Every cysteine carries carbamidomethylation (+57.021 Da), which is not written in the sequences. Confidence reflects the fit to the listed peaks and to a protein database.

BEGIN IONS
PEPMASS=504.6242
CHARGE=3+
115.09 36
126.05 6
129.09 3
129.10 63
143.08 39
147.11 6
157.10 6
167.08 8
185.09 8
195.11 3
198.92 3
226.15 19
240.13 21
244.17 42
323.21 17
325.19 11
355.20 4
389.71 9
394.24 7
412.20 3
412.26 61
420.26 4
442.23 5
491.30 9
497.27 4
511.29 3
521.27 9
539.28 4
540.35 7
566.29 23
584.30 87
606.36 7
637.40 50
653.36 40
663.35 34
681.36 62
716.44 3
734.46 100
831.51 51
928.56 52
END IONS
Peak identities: y1 +K (147.11), y2 +P (244.17), y4 +PA (412.26), y5 +K (540.35), y6 +P (637.40), y7 +P (734.46), y8 +P (831.51), y9 +P (928.56), b2 +AA (143.08), b5 +EKP (497.27), b6 +S (584.30), b7 +P (681.36), b8++ +P (389.71), y1-H2O (129.10), y2-H2O (226.15), y4-H2O (394.24), b5-H2O++ (240.13), b6-H2O (566.29), b7-H2O (663.35), a2 (115.09), a7 (653.36), int. PS-CO (157.10), int. PS-H2O (167.08), int. PS (185.09), int. PP (195.11), int. PPK (323.21), int. EKP (355.20), int. PPPK (420.26), int. EKPS (442.23), int. PPKPA (491.30)
Rank 1: AAEKPSPPPPKPAPK (confident, 99%)
PTMs: none
Chemical formula: C70H114N18O19
Calculated mass: 1510.8508 Da
Observed mass: 1510.851 Da

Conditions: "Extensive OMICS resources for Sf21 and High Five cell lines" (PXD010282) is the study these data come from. Species in the dataset: Spodoptera frugiperda and Trichoplusia ni. Recorded for this sample: strain: Sf21; material: cells; extract: tryptic peptides, high pH reversed-phase prefractionated; method: MaxQuant Andromeda peak list, HCD FTMS. Digestion: trypsin. Charge deconvolution was applied to those fragments whose charge was readable.